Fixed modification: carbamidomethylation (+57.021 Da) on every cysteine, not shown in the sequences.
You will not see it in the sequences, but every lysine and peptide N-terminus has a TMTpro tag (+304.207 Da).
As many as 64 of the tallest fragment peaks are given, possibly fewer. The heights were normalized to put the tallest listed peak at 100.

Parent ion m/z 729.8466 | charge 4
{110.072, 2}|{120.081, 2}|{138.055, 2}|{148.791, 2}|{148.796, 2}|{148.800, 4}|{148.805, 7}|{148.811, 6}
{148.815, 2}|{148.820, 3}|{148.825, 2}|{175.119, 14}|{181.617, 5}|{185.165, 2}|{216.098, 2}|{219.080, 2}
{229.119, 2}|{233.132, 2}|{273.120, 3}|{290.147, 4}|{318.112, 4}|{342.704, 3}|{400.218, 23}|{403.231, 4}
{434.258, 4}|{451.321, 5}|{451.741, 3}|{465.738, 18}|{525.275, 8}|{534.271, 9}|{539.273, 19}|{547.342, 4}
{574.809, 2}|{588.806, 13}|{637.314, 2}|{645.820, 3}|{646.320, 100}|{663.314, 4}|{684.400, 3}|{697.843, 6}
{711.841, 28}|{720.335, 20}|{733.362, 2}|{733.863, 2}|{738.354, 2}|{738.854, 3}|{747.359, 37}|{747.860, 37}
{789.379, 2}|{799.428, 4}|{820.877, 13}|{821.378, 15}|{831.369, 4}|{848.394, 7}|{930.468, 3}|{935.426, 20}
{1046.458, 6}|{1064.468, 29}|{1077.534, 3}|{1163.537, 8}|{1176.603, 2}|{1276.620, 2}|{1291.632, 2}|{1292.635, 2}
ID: ELHDMFVDMAM[Oxidation]LVESQGEMIDR
Confidence in the match: 0.98
Modified residues: oxidation on M11
Elemental formula: C117[13C]7H199N29[15N]2O41S4
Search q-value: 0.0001
Precursor neutral mass: 2915.357 Da
Order not fixed by the main ion series: none
Fragment annotation:
110.072 → immonium H
120.081 → immonium F
175.119 → y1
216.098 → internal-SQ
219.080 → internal-AM[Oxidation]
229.119 → internal-VE
273.120 → y2-NH3
290.147 → y2
318.112 → internal-DMA
342.704 → b3^2
400.218 → b4^2
403.231 → y3
434.258 → b1
465.738 → b5^2
534.271 → y4
539.273 → b6^2
547.342 → b2
588.806 → b7^2
637.314 → b8-H2O^2
646.320 → b8^2
663.314 → y5
684.400 → b3
711.841 → b9^2
720.335 → y6
738.354 → b10-H2O^2
738.854 → b10-H2O^2 13C
747.359 → b10^2
747.860 → b10^2 13C
799.428 → b4
820.877 → b11^2
821.378 → b11^2 13C
831.369 → y7-NH3
848.394 → y7
930.468 → b5
935.426 → y8
1046.458 → y9-H2O
1064.468 → y9
1077.534 → b6
1163.537 → y10
1176.603 → b7
1276.620 → y11
1291.632 → b8
1292.635 → b8 13C

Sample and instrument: Material from Mus musculus was analysed. Recorded for this sample: strain: C57BL/6J; material: substantia nigra; extract: phosphopeptide enrichment (Fe-NTA); method: TMTpro multiplex, Orbitrap LC-MS/MS; mixed conditions: alpha-synuclein monomer or preformed fibril injection, normoxia (21% oxygen) or hypoxia (11% oxygen). Protein digestion was performed with trypsin. For these spectra the fragmentation method was HCD.